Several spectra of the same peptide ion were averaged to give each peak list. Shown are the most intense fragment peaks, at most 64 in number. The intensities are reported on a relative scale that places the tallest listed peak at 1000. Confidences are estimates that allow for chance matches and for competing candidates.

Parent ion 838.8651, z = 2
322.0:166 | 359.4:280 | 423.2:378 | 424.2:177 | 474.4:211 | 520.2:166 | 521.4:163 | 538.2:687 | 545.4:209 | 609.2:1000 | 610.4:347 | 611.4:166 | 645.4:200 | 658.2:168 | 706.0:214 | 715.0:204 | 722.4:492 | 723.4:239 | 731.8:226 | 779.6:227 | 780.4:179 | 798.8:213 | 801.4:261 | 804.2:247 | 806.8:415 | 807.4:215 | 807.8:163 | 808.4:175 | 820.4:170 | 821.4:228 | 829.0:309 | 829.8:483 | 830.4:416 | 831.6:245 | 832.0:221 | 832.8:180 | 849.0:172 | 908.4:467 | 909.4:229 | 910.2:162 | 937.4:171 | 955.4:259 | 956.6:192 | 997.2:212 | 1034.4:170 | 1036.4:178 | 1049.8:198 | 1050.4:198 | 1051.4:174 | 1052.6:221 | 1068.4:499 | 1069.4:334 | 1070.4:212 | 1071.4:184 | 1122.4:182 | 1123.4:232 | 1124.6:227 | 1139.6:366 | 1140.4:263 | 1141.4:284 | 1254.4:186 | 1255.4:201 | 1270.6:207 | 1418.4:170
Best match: VC[+57.0215]M[+15.9949]FSQWIADTM[+15.9949]R
Match confidence: 99%
Formula: C71H109N19O22S3
Intensity explained: 46%
Backbone bonds with an ion: 9 of 12
Peak labels: y2 at 322.0; y3 at 423.2; y4-H2O at 520.2; y4 at 538.2; y5 at 609.2; y6 at 722.4; y6 13C at 723.4; precursor-H2O 2+ at 829.8; y7 at 908.4; y7 13C at 909.4; b7-H2O at 937.4; b7 at 955.4; b7 13C at 956.6; y8 at 1036.4; b8-H2O at 1050.4; b8 at 1068.4; b8 13C at 1069.4; b9-NH3 at 1122.4; y9 at 1123.4; b9 at 1139.6; b9 13C at 1140.4; b10 at 1254.4; y10 at 1270.6

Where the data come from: Organism of origin: Danio rerio. Spectra were acquired by CID fragmentation. MS2 resolution: low (0.5 m/z tolerance).